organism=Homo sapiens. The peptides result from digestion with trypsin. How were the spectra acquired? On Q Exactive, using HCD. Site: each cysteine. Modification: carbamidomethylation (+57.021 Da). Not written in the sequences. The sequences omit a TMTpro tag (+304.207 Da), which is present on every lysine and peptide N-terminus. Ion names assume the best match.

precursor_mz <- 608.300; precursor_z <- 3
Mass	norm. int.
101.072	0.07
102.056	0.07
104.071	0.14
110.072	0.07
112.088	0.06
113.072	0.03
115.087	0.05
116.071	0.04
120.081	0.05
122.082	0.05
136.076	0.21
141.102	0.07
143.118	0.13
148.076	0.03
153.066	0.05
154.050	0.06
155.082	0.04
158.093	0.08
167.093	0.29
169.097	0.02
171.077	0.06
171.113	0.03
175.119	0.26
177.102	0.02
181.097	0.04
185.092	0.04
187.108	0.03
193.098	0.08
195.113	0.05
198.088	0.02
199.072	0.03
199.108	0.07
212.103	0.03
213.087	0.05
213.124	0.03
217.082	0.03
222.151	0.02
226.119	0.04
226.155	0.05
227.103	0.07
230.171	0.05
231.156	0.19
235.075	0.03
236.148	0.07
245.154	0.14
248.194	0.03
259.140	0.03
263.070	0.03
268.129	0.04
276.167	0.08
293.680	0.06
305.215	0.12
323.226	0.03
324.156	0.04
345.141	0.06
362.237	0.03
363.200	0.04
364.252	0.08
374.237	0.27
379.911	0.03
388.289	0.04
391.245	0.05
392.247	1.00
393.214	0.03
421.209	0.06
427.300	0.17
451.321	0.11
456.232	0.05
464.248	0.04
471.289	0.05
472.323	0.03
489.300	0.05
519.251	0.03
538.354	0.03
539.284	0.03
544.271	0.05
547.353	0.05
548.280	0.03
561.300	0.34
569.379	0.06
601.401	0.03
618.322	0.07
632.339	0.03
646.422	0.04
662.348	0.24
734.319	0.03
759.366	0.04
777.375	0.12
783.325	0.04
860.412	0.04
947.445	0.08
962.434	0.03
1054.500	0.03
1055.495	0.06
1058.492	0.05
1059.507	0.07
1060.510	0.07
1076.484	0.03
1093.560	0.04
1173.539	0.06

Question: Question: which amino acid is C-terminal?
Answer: Arginine, R.

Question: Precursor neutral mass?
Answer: Neutral mass: 1821.878 Da; formula: (m/z − 1.00728) × 3.

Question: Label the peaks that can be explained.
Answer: 392.25 [b(1)] | 561.30 [y(5)] | 175.12 [y(1)] | 662.35 [y(6)] | 777.38 [y(7)] | 305.22 [whole tag] | 947.45 [y(9)-CH4SO] | 158.09 [y(1)-NH3] | 276.17 [y(2)] | 364.25 [a(1)] | 102.06 [imm E] | 421.21 [internal PPPE] | 1173.54 [y(11)-CH4SO] | 112.09 [imm R-NH3] | 489.30 [b(2)] | 471.29 [b(2)-H2O] | 544.27 [y(5)-NH3] | 324.16 [internal PPE] | 363.20 [y(3)] | 759.37 [y(7)-H2O] | 464.25 [y(4)] | 860.41 [y(8)-CH4SO] | 1076.48 [y(10)-CH4SO] | 259.14 [y(2)-NH3]

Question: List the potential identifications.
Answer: SPPPESM(ox)DTPTSTR [firm, 99%]

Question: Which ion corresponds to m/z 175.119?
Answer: m/z 175.119: y(1), the last residue (R), charge 1+.